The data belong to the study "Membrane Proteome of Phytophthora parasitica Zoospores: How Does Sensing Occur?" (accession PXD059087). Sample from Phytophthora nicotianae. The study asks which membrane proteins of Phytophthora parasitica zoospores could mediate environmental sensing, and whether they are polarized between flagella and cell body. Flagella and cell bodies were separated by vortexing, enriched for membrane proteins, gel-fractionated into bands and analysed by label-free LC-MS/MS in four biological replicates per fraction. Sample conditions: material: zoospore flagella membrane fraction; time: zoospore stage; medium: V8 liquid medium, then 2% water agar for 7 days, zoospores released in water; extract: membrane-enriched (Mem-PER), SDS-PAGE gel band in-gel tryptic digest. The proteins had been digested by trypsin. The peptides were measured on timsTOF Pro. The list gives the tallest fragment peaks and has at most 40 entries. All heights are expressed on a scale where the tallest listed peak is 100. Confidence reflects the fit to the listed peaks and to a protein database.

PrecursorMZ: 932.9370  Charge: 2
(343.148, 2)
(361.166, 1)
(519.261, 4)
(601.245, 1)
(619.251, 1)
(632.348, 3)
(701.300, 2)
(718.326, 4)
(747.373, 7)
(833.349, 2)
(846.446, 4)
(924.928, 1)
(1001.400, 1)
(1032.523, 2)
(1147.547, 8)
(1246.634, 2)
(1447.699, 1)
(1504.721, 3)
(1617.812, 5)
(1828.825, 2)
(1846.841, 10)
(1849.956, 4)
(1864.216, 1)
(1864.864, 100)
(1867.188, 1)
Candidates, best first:
#1 C(cam)SIGSNVDWVDLSGPMK (prob. 0.99)
Monoisotopic mass: 1863.8495 Da; Mass error: +5.3 ppm; Matched intensity: 88%; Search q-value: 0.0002; Residues whose order the peaks leave open: C1-S2, S5-N6, S13-K17
Marked peaks: 519.261 y5+; 632.348 y6+ +L; 747.373 y7+ +D; 846.446 y8+ +V; 1032.523 y9+ +W; 1147.547 y10+ +D; 1246.634 y11+ +V; 1447.699 y13+ +SN; 1504.721 y14+ +G; 1617.812 y15+ +I; 619.251 b6+; 718.326 b7+ +V; 833.349 b8+ +D; 343.148 b3-H2O+; 601.245 b6-H2O+; 701.300 b7-NH3+; 1864.864 precursor+